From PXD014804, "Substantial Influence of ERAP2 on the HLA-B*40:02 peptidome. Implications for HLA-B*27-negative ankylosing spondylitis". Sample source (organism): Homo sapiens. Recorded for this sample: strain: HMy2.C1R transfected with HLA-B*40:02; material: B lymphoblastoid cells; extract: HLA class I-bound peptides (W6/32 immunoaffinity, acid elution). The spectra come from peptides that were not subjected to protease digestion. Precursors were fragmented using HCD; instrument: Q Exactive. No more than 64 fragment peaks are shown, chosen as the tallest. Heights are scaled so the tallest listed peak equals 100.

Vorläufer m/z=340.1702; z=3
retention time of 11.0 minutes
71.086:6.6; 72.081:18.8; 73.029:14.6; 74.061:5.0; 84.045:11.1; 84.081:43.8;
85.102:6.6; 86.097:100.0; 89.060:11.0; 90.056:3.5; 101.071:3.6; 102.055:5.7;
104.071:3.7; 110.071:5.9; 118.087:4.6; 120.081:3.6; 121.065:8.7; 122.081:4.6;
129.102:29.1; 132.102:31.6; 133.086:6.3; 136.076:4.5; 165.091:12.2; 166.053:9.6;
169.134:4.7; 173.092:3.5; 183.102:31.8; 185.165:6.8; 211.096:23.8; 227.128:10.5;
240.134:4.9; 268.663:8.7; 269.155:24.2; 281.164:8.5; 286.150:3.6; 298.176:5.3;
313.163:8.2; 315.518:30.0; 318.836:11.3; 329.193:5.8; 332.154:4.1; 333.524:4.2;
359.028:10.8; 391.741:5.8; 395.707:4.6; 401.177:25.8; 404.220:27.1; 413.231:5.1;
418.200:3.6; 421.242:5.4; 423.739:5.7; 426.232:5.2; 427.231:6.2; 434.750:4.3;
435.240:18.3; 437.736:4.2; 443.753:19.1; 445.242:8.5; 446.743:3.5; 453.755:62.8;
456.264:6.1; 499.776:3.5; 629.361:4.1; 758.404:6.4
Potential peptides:
- REDQKPVM[Oxidation] (confidence 0.65)
Neutral mass: 1017.489 Da
Peak identities: 166.05: y(1)+, 286.15: b(2)+, 401.18: b(3)+, 427.23: b(7)++, 298.18: y(3)-CH4SO+, 318.84: p-CH4SO+++, 72.08: Imm-V, 84.05: Imm-E-H2O, 84.08: Imm-K-NH3, 101.07: Imm-Q, 102.06: Imm-E